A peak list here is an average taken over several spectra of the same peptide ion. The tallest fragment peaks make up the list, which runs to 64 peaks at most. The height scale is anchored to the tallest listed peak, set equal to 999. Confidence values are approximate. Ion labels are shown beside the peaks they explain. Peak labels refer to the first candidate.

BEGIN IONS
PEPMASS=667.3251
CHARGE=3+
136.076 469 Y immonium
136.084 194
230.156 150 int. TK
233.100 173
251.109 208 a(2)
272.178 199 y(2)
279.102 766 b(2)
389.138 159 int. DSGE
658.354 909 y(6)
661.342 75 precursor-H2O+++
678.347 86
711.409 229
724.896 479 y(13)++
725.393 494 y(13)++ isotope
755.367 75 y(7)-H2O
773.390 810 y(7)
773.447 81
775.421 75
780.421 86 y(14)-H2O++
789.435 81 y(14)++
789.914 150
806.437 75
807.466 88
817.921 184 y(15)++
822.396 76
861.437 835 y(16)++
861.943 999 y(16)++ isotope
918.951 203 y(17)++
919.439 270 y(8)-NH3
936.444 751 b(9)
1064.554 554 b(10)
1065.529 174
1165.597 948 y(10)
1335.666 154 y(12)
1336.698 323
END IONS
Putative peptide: YDSGEIGLTKYDSGEIPR
Confidence: 0.99
Modifications: none | Calculated monoisotopic mass: 1998.9535 Da | Order not fixed by the main ion series: G7-L8, S13-I16, P17-R18

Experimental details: Organism of origin: Zea mays. Note that fragmentation was by CID.